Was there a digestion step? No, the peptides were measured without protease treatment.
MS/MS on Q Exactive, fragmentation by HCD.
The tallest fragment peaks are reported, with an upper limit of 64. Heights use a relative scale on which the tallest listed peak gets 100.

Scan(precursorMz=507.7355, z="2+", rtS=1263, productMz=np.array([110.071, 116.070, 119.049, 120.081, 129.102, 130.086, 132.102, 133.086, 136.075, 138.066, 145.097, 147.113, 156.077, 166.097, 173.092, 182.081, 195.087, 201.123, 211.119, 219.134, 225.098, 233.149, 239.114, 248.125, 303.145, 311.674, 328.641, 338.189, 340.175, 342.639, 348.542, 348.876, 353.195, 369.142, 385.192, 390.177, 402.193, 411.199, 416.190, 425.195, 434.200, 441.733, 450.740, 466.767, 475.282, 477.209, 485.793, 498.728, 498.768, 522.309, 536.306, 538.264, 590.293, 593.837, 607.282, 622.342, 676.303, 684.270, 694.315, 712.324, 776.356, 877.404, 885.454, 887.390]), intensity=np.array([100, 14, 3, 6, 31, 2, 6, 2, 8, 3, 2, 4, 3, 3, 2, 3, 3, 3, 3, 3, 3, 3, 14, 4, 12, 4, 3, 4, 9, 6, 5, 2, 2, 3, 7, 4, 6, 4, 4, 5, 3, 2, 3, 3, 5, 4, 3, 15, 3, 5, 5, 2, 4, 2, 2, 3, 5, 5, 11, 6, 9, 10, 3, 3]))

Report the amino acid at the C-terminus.
Phenylalanine, written F.

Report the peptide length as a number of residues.
9 residues long.

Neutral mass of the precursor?
1013.456 Da = 2 × (m/z − 1.00728).

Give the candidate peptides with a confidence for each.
{"HTADISSHF": "firm"}

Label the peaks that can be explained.
110.071 (imm(H)), 120.081 (imm(F)), 145.097 (TA-CO internal), 173.092 (TA internal), 201.123 (IS internal), 211.119 (a2), 225.098 (SH internal), 239.114 (b2), 303.145 (y2), 390.177 (y3), 416.190 (b8-H2O^2), 425.195 (b8^2), 477.209 (y4), 498.728 (p-H2O^2), 538.264 (b5), 590.293 (y5), 607.282 (b6-H2O), 694.315 (b7-H2O), 712.324 (b7), 776.356 (y7), 877.404 (y8)